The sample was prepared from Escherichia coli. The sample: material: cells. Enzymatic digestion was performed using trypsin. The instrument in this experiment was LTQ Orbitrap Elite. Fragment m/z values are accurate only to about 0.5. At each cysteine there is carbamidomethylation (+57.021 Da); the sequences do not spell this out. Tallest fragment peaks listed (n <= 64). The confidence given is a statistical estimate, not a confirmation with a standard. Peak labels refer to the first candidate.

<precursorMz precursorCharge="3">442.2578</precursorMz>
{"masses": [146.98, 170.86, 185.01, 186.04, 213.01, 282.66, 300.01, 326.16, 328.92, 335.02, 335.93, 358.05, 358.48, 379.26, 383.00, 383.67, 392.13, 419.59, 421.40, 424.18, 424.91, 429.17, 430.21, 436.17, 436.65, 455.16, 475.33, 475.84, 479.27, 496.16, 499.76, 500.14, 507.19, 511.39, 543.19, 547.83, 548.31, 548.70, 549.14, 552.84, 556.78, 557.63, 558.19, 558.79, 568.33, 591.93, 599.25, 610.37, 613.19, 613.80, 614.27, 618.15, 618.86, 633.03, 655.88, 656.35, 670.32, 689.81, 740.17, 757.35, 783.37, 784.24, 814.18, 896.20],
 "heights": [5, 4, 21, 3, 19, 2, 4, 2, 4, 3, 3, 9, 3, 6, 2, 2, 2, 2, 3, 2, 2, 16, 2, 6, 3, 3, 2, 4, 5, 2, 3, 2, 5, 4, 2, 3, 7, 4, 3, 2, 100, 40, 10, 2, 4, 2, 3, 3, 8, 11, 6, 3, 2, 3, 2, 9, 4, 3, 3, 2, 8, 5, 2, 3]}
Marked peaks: y1+ 146.98, y5+ 599.25, y6+ 670.32
Top hit: ELIAEVAPQRAK - 0.85
Modified residues: none
Theoretical neutral mass: 1323.7510 Da
Precursor error: +0.4 ppm
Intensity explained: 3%
Bond coverage: 3 of 11
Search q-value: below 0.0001
Protein match: Inducible ornithine decarboxylase (speF, P24169)
Taxon: Escherichia coli
Measured neutral mass: 1323.752 Da
Order taken from the database: E1-V6, P8-A11